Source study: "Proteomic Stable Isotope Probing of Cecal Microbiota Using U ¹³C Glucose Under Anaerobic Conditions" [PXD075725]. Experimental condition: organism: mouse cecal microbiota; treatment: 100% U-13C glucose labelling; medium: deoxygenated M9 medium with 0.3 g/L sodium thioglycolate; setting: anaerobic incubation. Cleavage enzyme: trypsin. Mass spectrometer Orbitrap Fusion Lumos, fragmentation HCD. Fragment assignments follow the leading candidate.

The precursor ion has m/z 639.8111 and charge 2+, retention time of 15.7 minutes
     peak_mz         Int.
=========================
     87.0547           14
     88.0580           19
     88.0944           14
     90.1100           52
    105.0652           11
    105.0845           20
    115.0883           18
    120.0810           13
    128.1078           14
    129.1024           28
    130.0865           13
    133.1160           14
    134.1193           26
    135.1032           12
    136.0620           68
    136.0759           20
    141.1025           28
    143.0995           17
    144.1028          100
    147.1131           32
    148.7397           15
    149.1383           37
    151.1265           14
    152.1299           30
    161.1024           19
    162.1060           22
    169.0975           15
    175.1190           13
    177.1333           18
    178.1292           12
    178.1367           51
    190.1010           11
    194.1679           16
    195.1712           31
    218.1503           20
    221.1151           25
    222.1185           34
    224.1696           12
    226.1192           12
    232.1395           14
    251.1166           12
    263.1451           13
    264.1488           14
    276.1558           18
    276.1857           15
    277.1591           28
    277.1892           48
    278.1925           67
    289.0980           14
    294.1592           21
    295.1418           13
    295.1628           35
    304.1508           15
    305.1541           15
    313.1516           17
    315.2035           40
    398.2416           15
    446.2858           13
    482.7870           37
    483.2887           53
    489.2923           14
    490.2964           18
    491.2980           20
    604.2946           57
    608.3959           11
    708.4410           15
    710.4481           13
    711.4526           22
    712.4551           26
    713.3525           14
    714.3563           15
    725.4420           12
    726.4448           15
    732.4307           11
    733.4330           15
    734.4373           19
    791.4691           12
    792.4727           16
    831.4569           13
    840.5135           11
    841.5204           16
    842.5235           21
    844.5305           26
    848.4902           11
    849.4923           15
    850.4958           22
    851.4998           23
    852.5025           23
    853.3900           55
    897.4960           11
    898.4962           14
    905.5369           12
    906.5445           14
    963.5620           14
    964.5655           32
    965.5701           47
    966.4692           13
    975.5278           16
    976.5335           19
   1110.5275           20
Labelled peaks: 147.11 [y1], 218.15 [y2], 315.20 [y3], 853.39 [y8], 966.47 [y9], 1110.53 [y11], 604.29 [y12^2], 169.10 [b2], 226.12 [b3], 313.15 [b4], 129.10 [y1-18], 130.09 [y1-17], 295.14 [b4-18], 141.10 [a2], 136.08 [Y immonium]
Best hit: APGSIGAC(+57.02)SYPAK (prob. 99%)
Molecular formula: C55H87N15O18S
Calculated mass: 1277.6074 Da
Precursor error: +0.2 ppm
Intensity explained: 17%
Cleavages seen: 8 of 12
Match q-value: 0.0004
Residues whose order the peaks leave open: G6-Y10